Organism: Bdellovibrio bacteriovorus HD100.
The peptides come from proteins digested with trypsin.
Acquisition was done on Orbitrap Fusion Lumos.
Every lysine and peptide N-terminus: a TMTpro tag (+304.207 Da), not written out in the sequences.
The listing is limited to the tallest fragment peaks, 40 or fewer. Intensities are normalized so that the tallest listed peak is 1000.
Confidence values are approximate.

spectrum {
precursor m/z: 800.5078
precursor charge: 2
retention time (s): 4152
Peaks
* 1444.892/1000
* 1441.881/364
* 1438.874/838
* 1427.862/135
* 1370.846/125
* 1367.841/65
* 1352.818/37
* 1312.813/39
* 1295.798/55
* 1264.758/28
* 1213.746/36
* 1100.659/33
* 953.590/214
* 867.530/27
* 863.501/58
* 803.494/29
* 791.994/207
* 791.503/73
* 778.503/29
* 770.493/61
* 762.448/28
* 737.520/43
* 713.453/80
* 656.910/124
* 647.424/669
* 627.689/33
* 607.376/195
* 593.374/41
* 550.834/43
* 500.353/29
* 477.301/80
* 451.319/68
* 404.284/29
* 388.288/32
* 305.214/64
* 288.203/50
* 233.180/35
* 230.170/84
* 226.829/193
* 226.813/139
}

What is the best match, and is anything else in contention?
KTDFLVLR
Confidence: 99%

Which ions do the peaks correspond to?
ion	m/z
y2	288.203
cleaved tag	305.214
y4	500.353
b4^2+	550.834
b5^2+	607.376
y5	647.424
b6^2+	656.910
b7^2+	713.453
b1	737.520
y6	762.448
precursor-H2O^2+	791.503
precursor-NH3^2+	791.994
y7	863.501
b3	953.590
b4	1100.659
b5	1213.746
b6-NH3	1295.798
b6	1312.813

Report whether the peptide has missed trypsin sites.
1, C-terminal to K1.

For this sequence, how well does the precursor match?
With a calculated m/z of 800.5075, the error comes to +0.3 ppm.

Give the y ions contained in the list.
y2, y4, y5, y6 and y7.